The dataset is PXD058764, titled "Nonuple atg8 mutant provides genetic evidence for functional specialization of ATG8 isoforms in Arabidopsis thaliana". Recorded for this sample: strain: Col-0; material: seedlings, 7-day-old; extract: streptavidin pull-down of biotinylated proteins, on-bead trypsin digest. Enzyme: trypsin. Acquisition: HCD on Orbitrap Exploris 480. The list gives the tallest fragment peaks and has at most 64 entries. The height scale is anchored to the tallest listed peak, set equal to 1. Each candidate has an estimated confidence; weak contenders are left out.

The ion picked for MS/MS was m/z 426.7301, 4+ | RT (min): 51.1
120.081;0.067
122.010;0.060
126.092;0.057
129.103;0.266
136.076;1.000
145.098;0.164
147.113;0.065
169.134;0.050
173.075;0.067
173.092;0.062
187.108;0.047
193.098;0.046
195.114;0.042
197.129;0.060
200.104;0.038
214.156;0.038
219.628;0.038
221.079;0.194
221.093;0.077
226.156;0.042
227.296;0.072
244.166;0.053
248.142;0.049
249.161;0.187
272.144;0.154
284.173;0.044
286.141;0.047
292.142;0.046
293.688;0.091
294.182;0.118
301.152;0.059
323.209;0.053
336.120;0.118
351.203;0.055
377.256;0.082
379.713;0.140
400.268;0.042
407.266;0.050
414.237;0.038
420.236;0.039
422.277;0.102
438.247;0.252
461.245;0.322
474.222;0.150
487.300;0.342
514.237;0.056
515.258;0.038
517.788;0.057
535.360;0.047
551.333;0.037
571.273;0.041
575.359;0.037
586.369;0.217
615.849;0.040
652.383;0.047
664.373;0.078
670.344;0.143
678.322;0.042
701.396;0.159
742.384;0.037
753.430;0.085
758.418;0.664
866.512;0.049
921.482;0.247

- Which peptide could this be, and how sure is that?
  C(+45.99)VKPPVIYGDVSRPK (prob. 0.99)

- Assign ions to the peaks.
  Imm-Y	136.076
y7	758.418
y4	487.300
y8²⁺	461.245
y1-H2O	129.103
y8	921.482
y5	586.369
a2	221.079
y6	701.396
b4	474.222
b6	670.344
y7²⁺	379.713
PPV internal	294.182
YGD internal	336.120
VKPP internal	422.277
y5²⁺	293.688
y12²⁺	664.373
YG internal	221.093
y1	147.113
PV internal	197.129
a1	122.010
y9²⁺	517.788
y6²⁺	351.203
y2	244.166
KPP internal	323.209
PPVI internal	407.266
PV-CO internal	169.134
VS internal	187.108
b5²⁺	286.141
YG-CO internal	193.098
y3	400.268
y2-H2O	226.156
PP internal	195.114
b5	571.273
y11²⁺	615.849

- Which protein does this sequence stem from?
  5-methyltetrahydropteroyltriglutamate--homocysteine methyltransferase 1 (MS1, O50008), residues 522 to 536; it is shared, with other genes numbering 4.

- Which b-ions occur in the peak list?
  b4, b5 and b6.

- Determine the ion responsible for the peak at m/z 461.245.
  At m/z 461.245: y8²⁺, corresponding to the last 8 residues (YGDVSRPK), charge 2+.